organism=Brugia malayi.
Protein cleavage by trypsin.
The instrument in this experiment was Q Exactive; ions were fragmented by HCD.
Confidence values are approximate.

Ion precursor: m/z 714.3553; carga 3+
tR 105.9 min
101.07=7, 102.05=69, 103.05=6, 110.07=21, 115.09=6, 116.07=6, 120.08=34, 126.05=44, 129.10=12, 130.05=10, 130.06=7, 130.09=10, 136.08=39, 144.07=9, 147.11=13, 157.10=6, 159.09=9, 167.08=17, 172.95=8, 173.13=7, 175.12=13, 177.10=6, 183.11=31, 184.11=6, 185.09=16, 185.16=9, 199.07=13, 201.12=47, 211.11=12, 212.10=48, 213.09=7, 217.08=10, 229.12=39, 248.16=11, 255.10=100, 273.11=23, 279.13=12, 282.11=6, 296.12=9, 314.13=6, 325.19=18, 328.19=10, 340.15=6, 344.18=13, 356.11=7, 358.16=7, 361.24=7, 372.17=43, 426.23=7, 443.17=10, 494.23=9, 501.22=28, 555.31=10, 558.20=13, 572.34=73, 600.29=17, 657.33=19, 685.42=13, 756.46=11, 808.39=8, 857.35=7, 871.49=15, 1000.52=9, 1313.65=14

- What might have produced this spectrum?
  (ac)-TEVEVIDPSEEDALPNLTK
P(correct): 99%

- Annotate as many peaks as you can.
    102.05 Imm-E
  116.07 a1
  129.10 y1-18
  130.09 y1-17
  144.07 b1
  147.11 y1
  248.16 y2
  255.10 b2-18
  273.11 b2
  296.12 int(PSE-18)
  314.13 int(PSE)
  325.19 int(LPN)
  328.19 int(VEV)
  340.15 int(EVE-18)
  344.18 a3
  358.16 int(EVE)
  361.24 y3
  372.17 b3
  426.23 int(PNLT)
  443.17 int(PSEE)
  501.22 b4
  555.31 y5-17
  558.20 int(PSEED)
  572.34 y5
  600.29 b5
  657.33 y12^2
  685.42 y6
  756.46 y7
  871.49 y8
  1000.52 y9
  1313.65 y12

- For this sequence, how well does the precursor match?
  Computed m/z 714.3547, giving +0.8 ppm error.

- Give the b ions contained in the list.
  b1, b2, b3, b4 and b5.

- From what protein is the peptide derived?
  Bm6165 (bma-sftb-2, A0A0J9XZD8), residues 2 to 20; number of other genes with the same peptide: 1.